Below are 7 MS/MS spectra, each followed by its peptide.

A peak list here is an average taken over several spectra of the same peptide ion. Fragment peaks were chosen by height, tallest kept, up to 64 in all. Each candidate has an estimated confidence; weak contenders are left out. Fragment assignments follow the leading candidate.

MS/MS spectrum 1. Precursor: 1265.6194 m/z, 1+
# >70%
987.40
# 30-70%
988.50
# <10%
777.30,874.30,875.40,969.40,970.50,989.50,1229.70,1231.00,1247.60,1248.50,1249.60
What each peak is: y8 (874.30), y9 +I (987.40), parent-H2O (1247.60), y8 iso1 (875.40), y9 iso1 (988.50)
Best match: YDIPVVMDSAR - very likely, 90%

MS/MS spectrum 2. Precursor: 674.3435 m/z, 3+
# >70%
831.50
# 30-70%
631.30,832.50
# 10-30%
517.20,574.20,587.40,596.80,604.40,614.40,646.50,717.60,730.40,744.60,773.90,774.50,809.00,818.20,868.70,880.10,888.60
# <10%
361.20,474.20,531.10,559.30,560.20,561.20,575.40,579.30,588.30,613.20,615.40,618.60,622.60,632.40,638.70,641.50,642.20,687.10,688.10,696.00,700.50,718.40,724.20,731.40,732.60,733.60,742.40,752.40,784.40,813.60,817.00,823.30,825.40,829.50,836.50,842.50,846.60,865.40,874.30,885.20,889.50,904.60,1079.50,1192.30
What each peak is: y3 +DAR (361.20), y5 +NV (574.20), y6 +G (631.30), y7 +V (730.40), y8 +V (829.50), y16^2 (836.50), b7 (865.40), b9 +TL (1079.50), b10^2 +L (596.80), b11^2 +V (646.50), b12^2 +V (696.00), b16^2 (888.60), y6 iso1 (632.40), y7 iso1 (731.40)
Best match: WYTPDAMTLLVVGNVDAR - very likely, 90%

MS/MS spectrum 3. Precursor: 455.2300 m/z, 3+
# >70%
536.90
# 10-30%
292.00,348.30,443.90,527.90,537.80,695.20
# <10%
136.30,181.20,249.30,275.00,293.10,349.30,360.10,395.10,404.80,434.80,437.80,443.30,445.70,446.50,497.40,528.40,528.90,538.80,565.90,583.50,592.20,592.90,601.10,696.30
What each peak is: y3 +QGR (360.10), y6 +PTH (695.20), y6^2 (348.30), y7^2 +I (404.80), y9^2 +YT (536.90), y10^2 +Q (601.10), b2 +YQ (292.00), y9-H2O^2 (527.90), b2-NH3 (275.00), y10-NH3^2 or y10-H2O^2 (592.20), y6 iso1 (696.30)
Best match: YQYTIPTHQGR - near certain, 99%

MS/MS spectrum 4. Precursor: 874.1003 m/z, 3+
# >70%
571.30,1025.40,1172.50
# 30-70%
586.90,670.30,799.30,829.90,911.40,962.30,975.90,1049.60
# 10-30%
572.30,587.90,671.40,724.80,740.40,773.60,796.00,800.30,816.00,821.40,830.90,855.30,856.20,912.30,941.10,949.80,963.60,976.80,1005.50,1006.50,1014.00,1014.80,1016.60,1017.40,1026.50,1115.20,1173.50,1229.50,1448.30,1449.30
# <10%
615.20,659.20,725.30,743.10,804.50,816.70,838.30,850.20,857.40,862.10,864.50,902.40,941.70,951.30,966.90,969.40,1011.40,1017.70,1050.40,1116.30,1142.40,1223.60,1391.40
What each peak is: y5 (571.30), y6 +V (670.30), y7 +E (799.30), y8 +Y (962.30), y10 +PL (1172.50), y10^2 (586.90), y11 +G (1229.50), y11^2 (615.20), y13^2 +HL (740.40), y14^2 +Q (804.50), y16^2 +QY (949.80), y17^2 +Q (1014.00), y18^2 +A (1049.60), y19^2 +M (1115.20), b7 (850.20), b11 (1391.40), b12^2 +G (724.80), b13^2 +P (773.60), b14^2 +L (829.90), b15^2 +Y (911.40), b16^2 +E (975.90), b17^2 +V (1025.40), b21^2 (1223.60), b17-H2O^2 (1016.60), y5 iso1 (572.30), y6 iso1 (671.40), y7 iso1 (800.30), y10 iso1 (1173.50)
Best match: YLDMAQQYQHLGPLYEVPEGLR - near certain, 99%

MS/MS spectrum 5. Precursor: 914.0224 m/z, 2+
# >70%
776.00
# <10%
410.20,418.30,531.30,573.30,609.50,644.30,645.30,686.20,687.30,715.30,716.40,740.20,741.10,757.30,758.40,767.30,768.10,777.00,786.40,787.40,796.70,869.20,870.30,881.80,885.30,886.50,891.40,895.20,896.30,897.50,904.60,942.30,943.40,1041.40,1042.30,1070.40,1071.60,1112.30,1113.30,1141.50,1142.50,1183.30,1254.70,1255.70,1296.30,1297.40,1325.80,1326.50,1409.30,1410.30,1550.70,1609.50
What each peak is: y5 (531.30), y6 +I (644.30), y7 +A (715.30), y8 +A (786.40), y11 +QGV (1070.40), y12 +A (1141.50), y13 +I (1254.70), y16^2 +PQA (776.00), b6 (686.20), b7 +A (757.30), b10 +QGV (1041.40), b11 +A (1112.30), b7-NH3 (740.20), y6 iso1 (645.30), b6 iso1 (687.30), y7 iso1 (716.40), b7-NH3 iso1 (741.10), b7 iso1 (758.40), y8 iso1 (787.40), b10 iso1 (1042.30), y11 iso1 (1071.60), b11 iso1 (1113.30), y12 iso1 (1142.50), y13 iso1 (1255.70)
Best match: YIPQAIAQGVAAIIAEAK - near certain, 99%

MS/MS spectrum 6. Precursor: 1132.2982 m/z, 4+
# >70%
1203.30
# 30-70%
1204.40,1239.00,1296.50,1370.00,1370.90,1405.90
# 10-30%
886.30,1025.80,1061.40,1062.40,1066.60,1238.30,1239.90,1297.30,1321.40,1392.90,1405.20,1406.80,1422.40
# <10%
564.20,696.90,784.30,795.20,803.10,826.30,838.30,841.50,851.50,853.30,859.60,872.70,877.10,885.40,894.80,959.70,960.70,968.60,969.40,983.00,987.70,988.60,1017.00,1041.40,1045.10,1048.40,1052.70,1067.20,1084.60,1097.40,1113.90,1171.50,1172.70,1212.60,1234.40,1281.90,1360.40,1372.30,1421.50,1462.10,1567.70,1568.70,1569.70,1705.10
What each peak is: y9 (987.70), y10 +P (1084.60), y11 +S (1171.50), y15 (1567.70), y18^2 +LFH (983.00), y22^2 (1203.30), y23^2 +A (1239.00), y24^2 +D (1296.50), y25^2 +F (1370.00), y26^2 +A (1405.20), y27^2 +L (1462.10), b5 (564.20), b10 (1048.40), b12 +AD (1234.40), b16^2 (859.60), b18^2 +AF (968.60), b19^2 +D (1025.80), b20^2 +A (1061.40), y10-H2O (1066.60), b20-H2O^2 (1052.70), y9 iso1 (988.60), y11 iso1 (1172.70), y15 iso1 (1568.70)
Best match: YTSPDPC(cam)AGVADKELLAFDAPDLDLFHPAEVSPDEAIELAAR - very likely, 90%

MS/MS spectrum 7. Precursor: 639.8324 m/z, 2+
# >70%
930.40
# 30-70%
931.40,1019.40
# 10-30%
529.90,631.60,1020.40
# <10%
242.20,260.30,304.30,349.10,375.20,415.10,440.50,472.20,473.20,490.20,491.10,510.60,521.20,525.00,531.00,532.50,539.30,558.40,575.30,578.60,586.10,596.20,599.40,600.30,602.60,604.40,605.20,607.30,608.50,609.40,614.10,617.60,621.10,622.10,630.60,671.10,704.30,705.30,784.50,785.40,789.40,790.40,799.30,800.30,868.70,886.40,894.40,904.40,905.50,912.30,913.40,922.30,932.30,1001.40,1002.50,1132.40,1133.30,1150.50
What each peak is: y2 +LK (260.30), y3 +D (375.20), y4 +D (490.20), y6 +TI (704.30), y8 +PE (930.40), y9^2 +K (529.90), b3 +YGK (349.10), b5 +PE (575.30), b7 +TI (789.40), b8 +D (904.40), b9 +D (1019.40), b10 +L (1132.40), y4-NH3 (473.20), b9-H2O (1001.40), parent-H2O^2 (630.60), parent-NH3^2 (631.60), y6 iso1 (705.30), b7 iso1 (790.40), b8 iso1 (905.50), y8 iso1 (931.40), b9-H2O iso1 (1002.50), b9 iso1 (1020.40), b10 iso1 (1133.30)
Best match: YGKPETIDDLK - near certain, 99%

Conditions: The specimen is from Escherichia coli. Note that fragmentation was by CID. Fragments were measured at unit resolution, so match them within 0.5 m/z.